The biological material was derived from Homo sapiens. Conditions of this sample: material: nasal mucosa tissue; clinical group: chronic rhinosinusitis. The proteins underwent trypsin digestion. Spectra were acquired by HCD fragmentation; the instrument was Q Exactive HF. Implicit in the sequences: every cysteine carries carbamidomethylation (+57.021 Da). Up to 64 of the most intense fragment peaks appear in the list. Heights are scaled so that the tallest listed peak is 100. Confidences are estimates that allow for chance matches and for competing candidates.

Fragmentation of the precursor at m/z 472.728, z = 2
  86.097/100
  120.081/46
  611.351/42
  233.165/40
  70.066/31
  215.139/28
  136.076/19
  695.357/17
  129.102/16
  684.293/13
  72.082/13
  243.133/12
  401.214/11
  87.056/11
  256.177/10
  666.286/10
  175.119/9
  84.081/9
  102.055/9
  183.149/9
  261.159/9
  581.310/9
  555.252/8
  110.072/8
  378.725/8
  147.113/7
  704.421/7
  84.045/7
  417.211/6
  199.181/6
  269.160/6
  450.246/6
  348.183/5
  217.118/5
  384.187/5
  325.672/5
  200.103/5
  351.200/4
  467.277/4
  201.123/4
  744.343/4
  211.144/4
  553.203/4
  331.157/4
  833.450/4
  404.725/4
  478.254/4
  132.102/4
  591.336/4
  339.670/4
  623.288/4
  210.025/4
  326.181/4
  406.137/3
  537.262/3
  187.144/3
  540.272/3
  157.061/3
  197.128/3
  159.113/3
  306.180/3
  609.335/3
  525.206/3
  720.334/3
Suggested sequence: FIEGGDGHL [70%]
Labelled peaks: 84.045: imm. E-H2O, 86.097: imm. L/I, 102.055: imm. E, 110.072: imm. H, 120.081: imm. F, 132.102: y1, 233.165: a2, 261.159: b2, 269.160: y2, 326.181: y3, 555.252: y6, 666.286: y7-H2O, 684.293: y7